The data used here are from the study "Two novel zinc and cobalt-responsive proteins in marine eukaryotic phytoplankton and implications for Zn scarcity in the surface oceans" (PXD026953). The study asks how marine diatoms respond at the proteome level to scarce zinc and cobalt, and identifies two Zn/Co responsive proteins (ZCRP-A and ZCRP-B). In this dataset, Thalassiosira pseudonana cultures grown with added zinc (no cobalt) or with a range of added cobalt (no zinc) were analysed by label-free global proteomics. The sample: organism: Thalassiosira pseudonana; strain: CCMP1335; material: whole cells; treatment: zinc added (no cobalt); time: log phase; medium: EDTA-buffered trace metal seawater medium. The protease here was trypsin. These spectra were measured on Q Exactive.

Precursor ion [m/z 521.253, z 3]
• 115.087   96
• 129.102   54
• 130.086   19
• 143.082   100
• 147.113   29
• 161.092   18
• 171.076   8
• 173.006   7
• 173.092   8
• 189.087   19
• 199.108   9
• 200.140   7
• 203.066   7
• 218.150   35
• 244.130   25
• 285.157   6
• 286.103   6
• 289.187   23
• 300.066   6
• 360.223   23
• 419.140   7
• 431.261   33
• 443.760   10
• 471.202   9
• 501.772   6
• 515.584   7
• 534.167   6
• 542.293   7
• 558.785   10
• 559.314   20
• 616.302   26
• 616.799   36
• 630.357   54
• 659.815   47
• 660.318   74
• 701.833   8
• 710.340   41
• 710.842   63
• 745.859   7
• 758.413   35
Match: AATSDDDKQAQAAAAK [secure, 99%]
From protein: Uncharacterized protein (THAPSDRAFT_9394, B8CB74)
Precursor neutral mass: 1560.737 Da
Order not shown by the fragments: none
Assignments:
mz,ion
115.087,a2
129.102,y1-H2O
130.086,y1-NH3
143.082,b2
147.113,y1
161.092,internal TS-CO
171.076,internal TS-H2O
173.092,internal AT
189.087,internal TS
200.140,y2-H2O
203.066,internal SD
218.150,y2
244.130,b3
285.157,internal AAAA
289.187,y3
360.223,y4
419.140,internal TSDD
431.261,y5
443.760,y9²⁺
542.293,y6-NH3
558.785,y11²⁺
559.314,y6
616.302,y12²⁺
616.799,y12²⁺ iso1
630.357,y7
659.815,y13²⁺
660.318,y13²⁺ iso1
701.833,y14-NH3²⁺
710.340,y14²⁺
710.842,y14²⁺ iso1
745.859,y15²⁺
758.413,y8